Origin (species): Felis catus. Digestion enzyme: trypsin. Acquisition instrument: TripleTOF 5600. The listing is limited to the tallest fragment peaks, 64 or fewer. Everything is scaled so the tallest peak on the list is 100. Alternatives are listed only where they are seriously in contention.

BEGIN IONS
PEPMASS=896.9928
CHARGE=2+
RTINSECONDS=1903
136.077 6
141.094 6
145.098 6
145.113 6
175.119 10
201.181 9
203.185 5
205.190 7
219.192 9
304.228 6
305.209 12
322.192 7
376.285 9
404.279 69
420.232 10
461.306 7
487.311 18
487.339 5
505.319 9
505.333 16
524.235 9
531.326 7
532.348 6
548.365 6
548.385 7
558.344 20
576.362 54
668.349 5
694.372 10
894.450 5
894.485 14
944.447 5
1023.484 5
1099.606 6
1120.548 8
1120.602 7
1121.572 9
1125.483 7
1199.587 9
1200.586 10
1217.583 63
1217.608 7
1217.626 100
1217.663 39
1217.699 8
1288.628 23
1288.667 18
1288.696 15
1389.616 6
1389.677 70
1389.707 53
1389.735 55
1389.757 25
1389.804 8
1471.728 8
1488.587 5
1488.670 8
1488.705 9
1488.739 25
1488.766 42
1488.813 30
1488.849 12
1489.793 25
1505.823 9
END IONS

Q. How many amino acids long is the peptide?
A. Its length is 14 residues.

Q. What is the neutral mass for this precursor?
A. Neutral mass = 2 × (m/z − 1.00728) = 1791.971 Da.

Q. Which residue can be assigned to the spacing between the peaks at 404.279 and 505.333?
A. Here the gap is 101.054, a match for threonine (T) with its residue mass of 101.048.

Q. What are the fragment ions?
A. imm. Y 136.077, y1 175.119, a1 376.285, b1 404.279, b2-H2O 487.311, b2 505.333, internal-PPEAE 524.235, y5 531.326, a3 548.365, b3-H2O 558.344, b3 576.362, y8 894.485, b8 1099.606, y10 1120.548, y11-H2O 1199.587, y11-NH3 1200.586, y11 1217.608, y12 1288.667, y13 1389.707

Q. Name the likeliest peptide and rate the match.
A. [+304.2054]-VTAPPEAEYSGLVR (very high)

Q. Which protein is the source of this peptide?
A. Integrin subunit alpha 5 (SLC45A1, A0ABI7ZWH9), residues 836 to 849.